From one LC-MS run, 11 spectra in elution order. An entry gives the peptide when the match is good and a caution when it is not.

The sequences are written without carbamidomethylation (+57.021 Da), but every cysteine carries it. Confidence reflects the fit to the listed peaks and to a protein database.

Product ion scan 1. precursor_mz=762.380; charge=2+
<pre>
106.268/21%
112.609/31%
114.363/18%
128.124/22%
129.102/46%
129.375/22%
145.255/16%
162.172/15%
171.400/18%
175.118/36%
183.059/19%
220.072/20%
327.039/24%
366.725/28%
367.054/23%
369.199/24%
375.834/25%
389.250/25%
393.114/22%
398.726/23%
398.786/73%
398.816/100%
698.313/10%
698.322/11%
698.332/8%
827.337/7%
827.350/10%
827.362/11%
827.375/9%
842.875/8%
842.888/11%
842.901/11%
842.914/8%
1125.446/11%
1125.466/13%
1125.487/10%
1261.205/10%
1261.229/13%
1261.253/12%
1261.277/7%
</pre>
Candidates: not identified

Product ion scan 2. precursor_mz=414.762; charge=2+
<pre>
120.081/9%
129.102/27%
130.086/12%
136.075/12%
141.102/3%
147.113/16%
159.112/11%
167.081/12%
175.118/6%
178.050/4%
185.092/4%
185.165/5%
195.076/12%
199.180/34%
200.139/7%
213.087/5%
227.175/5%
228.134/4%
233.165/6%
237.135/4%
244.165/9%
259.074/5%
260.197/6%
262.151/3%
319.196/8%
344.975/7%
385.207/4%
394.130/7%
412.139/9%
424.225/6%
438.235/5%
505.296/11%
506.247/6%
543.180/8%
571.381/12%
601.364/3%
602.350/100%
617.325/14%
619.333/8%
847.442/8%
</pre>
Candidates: {"IIPSVTAK": 0.55, "LIDNLLK": 0.15}
The fragments do not clearly separate these candidates.
Peak annotations (top candidate):
mz,ion
602.35,y6
199.18,a2
129.10,y1-H2O
147.11,y1
130.09,y1-NH3
167.08,internal PS-H2O
505.30,y5
319.20,y3
200.14,y2-H2O
227.18,b2
385.21,internal PSVT
185.09,internal PS

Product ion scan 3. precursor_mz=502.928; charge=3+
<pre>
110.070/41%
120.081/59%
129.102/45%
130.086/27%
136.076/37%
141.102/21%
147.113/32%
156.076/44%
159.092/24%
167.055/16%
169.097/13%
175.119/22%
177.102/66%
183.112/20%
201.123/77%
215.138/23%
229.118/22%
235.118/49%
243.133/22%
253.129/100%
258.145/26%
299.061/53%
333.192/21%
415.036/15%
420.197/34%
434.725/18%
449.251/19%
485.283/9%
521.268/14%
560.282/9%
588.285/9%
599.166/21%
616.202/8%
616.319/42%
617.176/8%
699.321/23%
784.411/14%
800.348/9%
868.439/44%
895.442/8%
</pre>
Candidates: {"KLQPPVYCSATSR": 0.50}
Peak annotations:
mz,ion
136.08,immonium Y
175.12,y1
521.27,y5

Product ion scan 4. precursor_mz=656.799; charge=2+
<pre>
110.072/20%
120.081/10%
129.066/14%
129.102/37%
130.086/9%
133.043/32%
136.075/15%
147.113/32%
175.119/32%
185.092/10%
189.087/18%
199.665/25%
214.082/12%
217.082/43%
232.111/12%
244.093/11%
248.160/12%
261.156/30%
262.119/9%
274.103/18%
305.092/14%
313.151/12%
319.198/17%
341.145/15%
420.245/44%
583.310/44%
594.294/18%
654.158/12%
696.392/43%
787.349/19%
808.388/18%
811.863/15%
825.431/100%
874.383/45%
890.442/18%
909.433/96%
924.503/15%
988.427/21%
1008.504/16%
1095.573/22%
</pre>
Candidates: {"SGCVTDVSSCLK": 0.90}
Modifications: only the fixed ones
Explained intensity: 27%
Cleavages seen: 5 of 11
Taxon: Schistosoma mansoni
Peak annotations:
mz,ion
909.43,y8
129.10,y1-H2O
147.11,y1
133.04,immonium C(cam)
808.39,y7
594.29,y5
1008.50,y9
305.09,b3
130.09,y1-NH3
Likely also present: TDGNVELYTATK (2+), giving b2 217.08, y2 248.16, b3 274.10, y3 319.20, y4 420.25, y5 583.31, y6 696.39, y7 825.43, y8 924.50, y10 1095.57

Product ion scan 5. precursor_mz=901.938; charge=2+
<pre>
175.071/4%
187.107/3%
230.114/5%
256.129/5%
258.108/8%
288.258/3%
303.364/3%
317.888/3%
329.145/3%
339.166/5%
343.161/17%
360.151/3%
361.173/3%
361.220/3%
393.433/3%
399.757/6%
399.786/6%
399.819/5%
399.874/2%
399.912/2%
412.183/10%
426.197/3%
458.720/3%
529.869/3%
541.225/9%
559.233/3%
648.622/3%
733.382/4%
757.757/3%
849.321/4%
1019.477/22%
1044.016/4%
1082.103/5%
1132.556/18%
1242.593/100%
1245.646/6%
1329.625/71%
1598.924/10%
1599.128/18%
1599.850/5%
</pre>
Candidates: {"SSVSISPTSSSSSFTVSR": 0.85}
Modifications: none
Explained intensity: 52%
Cleavages seen: 5 of 17
Taxon: Schistosoma mansoni
Peak annotations:
mz,ion
1242.59,y12
1329.63,y13
343.16,b4-H2O
256.13,b3-H2O
175.07,b2
361.17,b4
187.11,internal SV
361.22,y3

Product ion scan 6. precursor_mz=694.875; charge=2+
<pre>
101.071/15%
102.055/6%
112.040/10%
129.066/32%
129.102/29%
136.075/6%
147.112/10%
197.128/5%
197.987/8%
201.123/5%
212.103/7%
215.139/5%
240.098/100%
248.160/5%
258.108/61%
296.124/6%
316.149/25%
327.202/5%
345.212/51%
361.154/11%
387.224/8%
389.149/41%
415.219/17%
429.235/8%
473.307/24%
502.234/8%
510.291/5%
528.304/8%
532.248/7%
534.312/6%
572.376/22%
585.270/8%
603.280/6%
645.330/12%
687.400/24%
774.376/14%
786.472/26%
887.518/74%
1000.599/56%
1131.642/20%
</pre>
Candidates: no reliable match

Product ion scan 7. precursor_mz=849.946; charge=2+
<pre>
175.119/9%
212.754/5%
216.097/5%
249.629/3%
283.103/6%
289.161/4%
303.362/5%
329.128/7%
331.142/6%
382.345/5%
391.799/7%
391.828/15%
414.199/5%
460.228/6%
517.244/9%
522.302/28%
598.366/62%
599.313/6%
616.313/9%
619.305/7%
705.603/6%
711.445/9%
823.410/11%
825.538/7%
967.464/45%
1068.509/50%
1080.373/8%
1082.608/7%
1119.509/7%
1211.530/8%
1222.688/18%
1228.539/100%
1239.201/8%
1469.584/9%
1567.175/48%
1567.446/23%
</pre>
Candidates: {"(ac)-SGNIGM(ox)EQLIPLVNR": 0.80}
Peak annotations:
mz,ion
598.37,y5
175.12,y1
711.45,y6
283.10,b3-H2O
414.20,b4
289.16,y2
Likely also present: VSCLGVSEDGM(ox)AVCTGSWDSFLR (3+), giving b5 517.24, y4 522.30, b6 616.31, y6 823.41, y8 967.46, y9 1068.51, y10 1228.54

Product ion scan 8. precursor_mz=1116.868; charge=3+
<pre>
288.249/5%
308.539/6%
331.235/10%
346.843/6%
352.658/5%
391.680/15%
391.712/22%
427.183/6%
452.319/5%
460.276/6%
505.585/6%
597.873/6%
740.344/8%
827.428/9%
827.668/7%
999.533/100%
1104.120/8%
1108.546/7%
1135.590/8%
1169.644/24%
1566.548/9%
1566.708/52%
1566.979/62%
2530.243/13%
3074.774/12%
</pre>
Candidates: {"VFSQTSITEQELDEDNTNQGLPDDVIEALK": 0.60}
Peak annotations:
mz,ion
999.53,y9
1169.64,y11
331.24,y3
460.28,y4
427.18,internal PDDV

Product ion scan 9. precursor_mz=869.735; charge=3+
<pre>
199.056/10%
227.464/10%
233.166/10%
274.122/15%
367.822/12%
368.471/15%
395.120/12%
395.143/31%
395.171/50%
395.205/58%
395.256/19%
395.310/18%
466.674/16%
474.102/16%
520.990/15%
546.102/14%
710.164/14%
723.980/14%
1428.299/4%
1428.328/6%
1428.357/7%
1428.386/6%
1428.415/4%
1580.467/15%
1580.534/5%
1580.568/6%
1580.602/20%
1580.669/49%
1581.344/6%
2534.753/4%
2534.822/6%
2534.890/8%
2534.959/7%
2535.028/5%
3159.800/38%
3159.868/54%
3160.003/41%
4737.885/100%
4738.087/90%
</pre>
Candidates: no confident match

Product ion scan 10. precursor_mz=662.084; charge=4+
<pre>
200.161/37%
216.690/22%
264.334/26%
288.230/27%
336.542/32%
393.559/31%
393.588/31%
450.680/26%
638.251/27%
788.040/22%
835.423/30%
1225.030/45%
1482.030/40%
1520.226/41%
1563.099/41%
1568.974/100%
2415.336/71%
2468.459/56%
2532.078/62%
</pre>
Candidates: not identified

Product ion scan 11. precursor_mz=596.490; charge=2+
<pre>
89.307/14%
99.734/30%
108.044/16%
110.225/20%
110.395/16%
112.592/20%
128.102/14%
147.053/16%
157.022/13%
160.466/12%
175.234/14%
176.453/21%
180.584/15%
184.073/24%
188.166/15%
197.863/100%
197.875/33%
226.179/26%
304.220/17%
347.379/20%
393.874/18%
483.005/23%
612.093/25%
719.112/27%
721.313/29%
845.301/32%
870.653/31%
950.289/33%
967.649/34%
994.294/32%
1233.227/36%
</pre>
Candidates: none found

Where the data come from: Organism: Schistosoma mansoni. Sample conditions: material: esophageal fragment of adult worm; time: adult, 45 days after mouse infection. Peptides were produced with trypsin as the protease. Mass spectrometer: Q Exactive HF.